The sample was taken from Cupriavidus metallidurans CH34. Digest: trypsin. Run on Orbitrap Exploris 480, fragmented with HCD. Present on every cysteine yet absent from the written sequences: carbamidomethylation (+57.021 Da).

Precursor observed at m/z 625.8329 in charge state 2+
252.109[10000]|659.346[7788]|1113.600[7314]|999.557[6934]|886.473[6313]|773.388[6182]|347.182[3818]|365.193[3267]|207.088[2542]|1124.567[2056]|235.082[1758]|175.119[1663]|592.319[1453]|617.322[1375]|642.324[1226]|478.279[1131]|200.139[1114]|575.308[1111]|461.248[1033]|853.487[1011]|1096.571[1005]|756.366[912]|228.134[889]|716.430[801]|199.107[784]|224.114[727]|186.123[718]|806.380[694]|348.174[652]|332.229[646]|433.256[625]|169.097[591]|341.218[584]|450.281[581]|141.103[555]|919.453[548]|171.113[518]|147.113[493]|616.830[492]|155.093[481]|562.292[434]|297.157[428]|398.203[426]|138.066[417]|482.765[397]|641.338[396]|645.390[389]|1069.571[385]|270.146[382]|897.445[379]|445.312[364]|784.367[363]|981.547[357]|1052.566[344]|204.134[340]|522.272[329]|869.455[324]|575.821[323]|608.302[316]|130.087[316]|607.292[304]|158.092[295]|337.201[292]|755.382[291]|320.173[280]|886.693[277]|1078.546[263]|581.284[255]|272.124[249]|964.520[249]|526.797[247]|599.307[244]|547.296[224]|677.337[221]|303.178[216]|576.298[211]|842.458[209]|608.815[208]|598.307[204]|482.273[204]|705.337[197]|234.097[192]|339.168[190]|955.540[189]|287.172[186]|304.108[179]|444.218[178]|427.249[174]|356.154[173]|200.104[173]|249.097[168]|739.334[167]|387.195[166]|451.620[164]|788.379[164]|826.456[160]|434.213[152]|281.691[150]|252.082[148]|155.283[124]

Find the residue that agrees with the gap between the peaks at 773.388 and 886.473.
Gap of 113.085 observed, consistent with residue mass 113.084 for leucine or isoleucine (L/I).

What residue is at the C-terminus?
The residue is arginine (R).

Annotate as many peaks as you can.
175.12  y1
303.18  y2
461.25  y4
562.29  y5
659.35  y6
773.39  y7
387.20  y7++
886.47  y8
999.56  y9
1113.60  y10
252.11  b2
365.19  b3
478.28  b4
592.32  b5
158.09  y1-NH3
444.22  y4-NH3
641.34  y6-H2O
642.32  y6-NH3
755.38  y7-H2O
756.37  y7-NH3
981.55  y9-H2O
1096.57  y10-NH3
234.10  b2-H2O
235.08  b2-NH3
347.18  b3-H2O
224.11  a2
337.20  a3
450.28  a4
616.83  precursor-H2O++
617.32  precursor-NH3++
171.11  internal PT-CO
199.11  internal PT
200.14  internal NL-CO
228.13  internal NL
341.22  internal NLL

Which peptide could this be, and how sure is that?
HNLLNPTGTQR [almost certain]

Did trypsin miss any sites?
Count: 0.